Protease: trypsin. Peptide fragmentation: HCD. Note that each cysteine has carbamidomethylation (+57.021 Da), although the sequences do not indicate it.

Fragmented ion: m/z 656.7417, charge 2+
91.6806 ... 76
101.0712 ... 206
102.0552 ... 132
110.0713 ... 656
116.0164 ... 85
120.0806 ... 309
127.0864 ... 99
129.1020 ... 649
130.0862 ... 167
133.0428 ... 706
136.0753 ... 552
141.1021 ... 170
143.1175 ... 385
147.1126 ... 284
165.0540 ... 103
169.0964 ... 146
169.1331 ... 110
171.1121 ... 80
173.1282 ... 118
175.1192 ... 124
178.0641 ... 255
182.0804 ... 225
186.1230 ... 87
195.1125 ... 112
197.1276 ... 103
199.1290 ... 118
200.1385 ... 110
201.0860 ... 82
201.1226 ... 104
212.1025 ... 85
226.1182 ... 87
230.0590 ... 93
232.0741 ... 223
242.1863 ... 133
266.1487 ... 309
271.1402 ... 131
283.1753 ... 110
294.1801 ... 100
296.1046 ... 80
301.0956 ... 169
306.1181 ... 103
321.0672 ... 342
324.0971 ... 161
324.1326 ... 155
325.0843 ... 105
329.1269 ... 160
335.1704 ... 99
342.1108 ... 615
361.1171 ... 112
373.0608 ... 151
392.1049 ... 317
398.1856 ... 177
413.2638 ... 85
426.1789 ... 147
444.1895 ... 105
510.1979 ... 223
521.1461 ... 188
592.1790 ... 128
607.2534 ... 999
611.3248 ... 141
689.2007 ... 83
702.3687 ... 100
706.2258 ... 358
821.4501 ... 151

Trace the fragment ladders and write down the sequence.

The neutral mass of the precursor (m/z 656.7417, 2+) is 1311.469 Da.

y ions: C-terminus first, starting mass water plus a proton (19.018):
y1 182.0804: +163.0626 = Y
y2 342.1108: +160.0304 = C(+57.02)
y4 510.1979: +168.0871 = possibly A + P
y5 607.2534: +97.0555 = P
From the last y ion to the whole peptide (MH+): 705.22 = a gap that this step does not resolve

We read the b series from the N-terminus, starting from a proton (1.007):
b2 321.0672: +320.0599 = a mass that would fit C(+57.02) + C(+57.02)
b3 392.1049: +71.0377 = A
b4 521.1461: +129.0412 = E
b5 592.1790: +71.0329 = A
b6 706.2258: +114.0468 = N

Partial sequence: [320.0599]AEANP[168.0871]CY.

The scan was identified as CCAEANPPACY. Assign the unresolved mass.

320.0599: C(cam)C(cam), 320.061 by calculation
168.0871: PA, 168.090 by calculation
The peptide's calculated mass is 1311.468 Da.

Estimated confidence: very high
Peak labels: 607.2534 -> y5 | 133.0428 -> a1 | 342.1108 -> y2 | 136.0753 -> imm Y | 706.2258 -> b6 | 321.0672 -> b2 | 392.1049 -> b3 | 266.1487 -> PPA internal | 182.0804 -> y1 | 510.1979 -> y4 | 521.1461 -> b4 | 324.0971 -> y2-H2O | 329.1269 -> PAC internal | 426.1789 -> PPAC internal | 102.0552 -> imm E | 592.1790 -> b5 | 361.1171 -> CAE internal | 689.2007 -> b6-NH3